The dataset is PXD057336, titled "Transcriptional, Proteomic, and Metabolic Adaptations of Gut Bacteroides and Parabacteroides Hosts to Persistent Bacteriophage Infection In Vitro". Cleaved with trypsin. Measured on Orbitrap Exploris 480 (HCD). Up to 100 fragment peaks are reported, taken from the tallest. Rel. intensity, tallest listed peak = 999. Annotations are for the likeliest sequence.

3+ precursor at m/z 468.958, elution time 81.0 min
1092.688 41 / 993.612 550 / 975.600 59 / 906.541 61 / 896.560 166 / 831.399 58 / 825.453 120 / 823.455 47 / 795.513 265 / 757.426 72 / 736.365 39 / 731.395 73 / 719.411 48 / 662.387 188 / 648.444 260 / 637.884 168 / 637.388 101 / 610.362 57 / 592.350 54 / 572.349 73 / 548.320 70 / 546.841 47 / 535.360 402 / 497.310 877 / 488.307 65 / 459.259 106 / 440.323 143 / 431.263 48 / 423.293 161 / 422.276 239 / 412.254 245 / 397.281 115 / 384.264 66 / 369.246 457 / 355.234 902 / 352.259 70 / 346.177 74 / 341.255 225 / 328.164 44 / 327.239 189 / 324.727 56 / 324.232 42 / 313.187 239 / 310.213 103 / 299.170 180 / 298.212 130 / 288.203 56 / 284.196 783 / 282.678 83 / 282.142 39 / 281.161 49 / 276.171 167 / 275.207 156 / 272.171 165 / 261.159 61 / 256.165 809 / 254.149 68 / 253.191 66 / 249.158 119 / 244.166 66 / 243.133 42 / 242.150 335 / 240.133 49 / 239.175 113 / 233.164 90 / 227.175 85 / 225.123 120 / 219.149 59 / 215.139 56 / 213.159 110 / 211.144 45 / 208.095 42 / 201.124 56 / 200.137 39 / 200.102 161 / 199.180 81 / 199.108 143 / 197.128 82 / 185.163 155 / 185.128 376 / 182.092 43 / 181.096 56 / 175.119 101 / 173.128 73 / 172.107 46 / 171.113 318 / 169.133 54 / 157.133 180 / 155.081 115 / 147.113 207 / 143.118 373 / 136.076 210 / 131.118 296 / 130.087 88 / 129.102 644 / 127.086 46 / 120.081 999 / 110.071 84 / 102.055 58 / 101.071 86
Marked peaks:
  147.113 y1
  275.207 y2
  422.276 y3
  535.360 y4
  648.444 y5
  324.727 y5^2
  795.513 y6
  896.560 y7
  993.612 y8
  497.310 y8^2
  1092.688 y9
  546.841 y9^2
  431.263 y11^3
  242.150 b2
  313.187 b3
  412.254 b4
  610.362 b6
  757.426 b7
  129.102 y1-H2O
  130.087 y1-NH3
  975.600 y8-H2O
  488.307 y8-H2O^2
  637.388 y11-H2O^2
  637.884 y11-NH3^2
  225.123 b2-NH3
  592.350 b6-H2O
  384.264 a4
  299.170 int(QAV)
  328.164 int(PTF-H2O)
  346.177 int(PTF)
  459.259 int(PTFI)
  719.411 int(PTFIIF)
  101.071 immonium Q
  120.081 immonium F
Possible peptides:
  IQAVPTFIIFKK (99%)
Calculated monoisotopic mass: 1403.8541 Da; Share of listed intensity explained: 43%; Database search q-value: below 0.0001; Observed mass: 1403.852 Da; Residues the ladder does not order: none